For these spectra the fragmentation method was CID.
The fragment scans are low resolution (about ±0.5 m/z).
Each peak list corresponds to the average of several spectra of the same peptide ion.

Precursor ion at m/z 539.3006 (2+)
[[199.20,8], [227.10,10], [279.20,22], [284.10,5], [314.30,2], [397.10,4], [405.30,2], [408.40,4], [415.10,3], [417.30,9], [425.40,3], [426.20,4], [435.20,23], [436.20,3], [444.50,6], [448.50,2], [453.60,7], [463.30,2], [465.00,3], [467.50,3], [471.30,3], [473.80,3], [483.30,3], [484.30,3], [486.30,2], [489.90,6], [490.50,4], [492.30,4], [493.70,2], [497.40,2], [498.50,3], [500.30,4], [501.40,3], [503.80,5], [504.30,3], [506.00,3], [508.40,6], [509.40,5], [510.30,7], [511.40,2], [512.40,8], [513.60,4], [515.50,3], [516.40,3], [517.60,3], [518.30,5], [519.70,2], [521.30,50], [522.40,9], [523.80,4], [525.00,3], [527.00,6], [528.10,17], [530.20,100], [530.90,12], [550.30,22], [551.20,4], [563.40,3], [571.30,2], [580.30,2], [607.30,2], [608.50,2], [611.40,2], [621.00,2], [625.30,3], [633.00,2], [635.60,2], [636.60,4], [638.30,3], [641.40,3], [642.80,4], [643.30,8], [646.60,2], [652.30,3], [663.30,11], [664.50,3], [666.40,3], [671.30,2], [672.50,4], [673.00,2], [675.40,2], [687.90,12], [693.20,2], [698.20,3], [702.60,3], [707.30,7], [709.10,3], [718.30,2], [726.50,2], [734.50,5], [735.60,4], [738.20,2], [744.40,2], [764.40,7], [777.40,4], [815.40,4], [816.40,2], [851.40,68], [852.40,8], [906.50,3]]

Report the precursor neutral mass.
1076.587 Da, from (m/z − 1.00728) × 2.

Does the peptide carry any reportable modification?
The answer is no.

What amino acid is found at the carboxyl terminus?
Arginine, symbol R.

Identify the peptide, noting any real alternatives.
LLSTLDPYR, high

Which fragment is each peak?
199.20 -> a2 | 227.10 -> b2 | 417.30 -> y7-H2O^2 or y3-H2O | 435.20 -> y3 | 436.20 -> y3 13C | 510.30 -> b5-H2O | 511.40 -> b5-H2O 13C | 530.20 -> precursor-H2O^2 | 550.30 -> y4 | 551.20 -> y4 13C | 625.30 -> b6-H2O | 643.30 -> b6 | 663.30 -> y5 | 764.40 -> y6 | 851.40 -> y7 | 852.40 -> y7 13C

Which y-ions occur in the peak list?
y3, y4, y5, y6 and y7.

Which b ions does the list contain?
b2 and b6.

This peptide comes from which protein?
Uncharacterized AAA domain-containing protein C24B10.10c (SPCC24B10.10c, Q9P7J5), residues 29 to 37.

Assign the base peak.
At m/z 530.20 the ion is precursor-H2O^2, which denotes the whole peptide after loss of water.